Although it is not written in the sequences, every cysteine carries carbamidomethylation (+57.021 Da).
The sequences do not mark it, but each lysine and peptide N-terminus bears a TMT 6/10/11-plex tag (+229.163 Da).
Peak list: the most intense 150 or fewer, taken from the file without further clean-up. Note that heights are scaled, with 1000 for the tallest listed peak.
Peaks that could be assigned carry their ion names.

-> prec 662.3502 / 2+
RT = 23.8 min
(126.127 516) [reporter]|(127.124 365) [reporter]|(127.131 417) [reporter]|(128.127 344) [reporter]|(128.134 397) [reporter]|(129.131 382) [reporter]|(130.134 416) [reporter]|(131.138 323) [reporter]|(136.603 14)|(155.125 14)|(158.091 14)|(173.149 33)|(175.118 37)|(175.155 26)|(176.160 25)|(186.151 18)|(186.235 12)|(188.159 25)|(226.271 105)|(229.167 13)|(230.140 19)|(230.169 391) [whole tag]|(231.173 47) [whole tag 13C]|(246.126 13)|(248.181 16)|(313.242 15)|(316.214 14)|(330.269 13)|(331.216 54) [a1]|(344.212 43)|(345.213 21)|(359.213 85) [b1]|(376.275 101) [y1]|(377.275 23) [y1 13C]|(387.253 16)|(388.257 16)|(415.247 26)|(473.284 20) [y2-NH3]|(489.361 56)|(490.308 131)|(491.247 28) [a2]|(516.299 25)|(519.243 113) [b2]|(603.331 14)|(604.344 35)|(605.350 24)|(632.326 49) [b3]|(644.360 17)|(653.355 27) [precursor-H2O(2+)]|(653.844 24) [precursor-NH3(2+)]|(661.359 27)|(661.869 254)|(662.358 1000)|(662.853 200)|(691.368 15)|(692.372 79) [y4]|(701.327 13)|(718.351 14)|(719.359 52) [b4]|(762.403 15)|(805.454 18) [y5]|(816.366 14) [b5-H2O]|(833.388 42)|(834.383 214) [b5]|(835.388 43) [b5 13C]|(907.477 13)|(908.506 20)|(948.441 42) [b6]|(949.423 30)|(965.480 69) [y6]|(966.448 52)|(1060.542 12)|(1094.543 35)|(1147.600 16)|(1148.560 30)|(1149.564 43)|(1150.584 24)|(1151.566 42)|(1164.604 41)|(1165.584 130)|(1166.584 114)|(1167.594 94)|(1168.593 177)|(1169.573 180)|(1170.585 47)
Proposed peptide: ECISDNK - 0.99
Mods: only the fixed ones | Elemental formula: C49[13C]8H96N12[15N]2O19S | Calculated monoisotopic mass: 1322.6906 Da | Precursor mass error: -3.6 ppm | Bonds covered: 6 of 6 | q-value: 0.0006 | From protein: Microtubule-actin cross-linking factor 1, isoforms 6/7 (MACF1, O94854) | Residues whose order the peaks leave open: none

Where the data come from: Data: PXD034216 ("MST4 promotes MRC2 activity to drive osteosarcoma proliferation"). The sample is from Homo sapiens. Recorded for this sample: strain: SaOS-2; material: osteosarcoma cells; tmt mix: MST4 overexpression and empty vector control, three replicates each. Proteins were digested with trypsin. Which instrument and fragmentation? Orbitrap Fusion and HCD.